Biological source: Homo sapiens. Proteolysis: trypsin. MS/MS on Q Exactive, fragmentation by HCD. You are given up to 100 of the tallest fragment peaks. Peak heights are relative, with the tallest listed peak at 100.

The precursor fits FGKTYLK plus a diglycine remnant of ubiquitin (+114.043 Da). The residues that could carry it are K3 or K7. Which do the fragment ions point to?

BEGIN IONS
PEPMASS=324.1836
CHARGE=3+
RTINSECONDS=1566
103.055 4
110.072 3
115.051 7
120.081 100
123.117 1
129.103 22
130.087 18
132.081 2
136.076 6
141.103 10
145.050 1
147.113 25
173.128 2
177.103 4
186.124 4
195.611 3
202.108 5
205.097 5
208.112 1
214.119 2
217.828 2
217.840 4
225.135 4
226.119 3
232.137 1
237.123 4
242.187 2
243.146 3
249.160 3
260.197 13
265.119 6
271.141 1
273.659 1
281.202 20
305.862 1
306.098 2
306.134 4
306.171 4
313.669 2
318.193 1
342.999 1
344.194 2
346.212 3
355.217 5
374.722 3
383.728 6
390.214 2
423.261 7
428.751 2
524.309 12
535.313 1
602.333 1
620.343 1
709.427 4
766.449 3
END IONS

Site = K3; peptide = FGK(+114.04)TYLK. The signal assigned to y1+ at 147.113, y2+ at 260.197 and y4+ at 524.309 is compatible with K3 and not with K7.

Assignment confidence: 99%
Peaks accounted for: 120.081 F immonium, 147.113 y1+, 129.103 y1-H2O+, 130.087 y1-NH3+, 260.197 y2+, 524.309 y4+, 423.261 y3+, 383.728 y5++, 136.076 Y immonium, 265.119 internal TY, 205.097 b2+, 237.123 internal TY-CO, 177.103 a2+, 374.722 y5-H2O++, 766.449 y5+, 242.187 y2-H2O+, 344.194 internal K(+114.04)T, 620.343 internal K(+114.04)TYL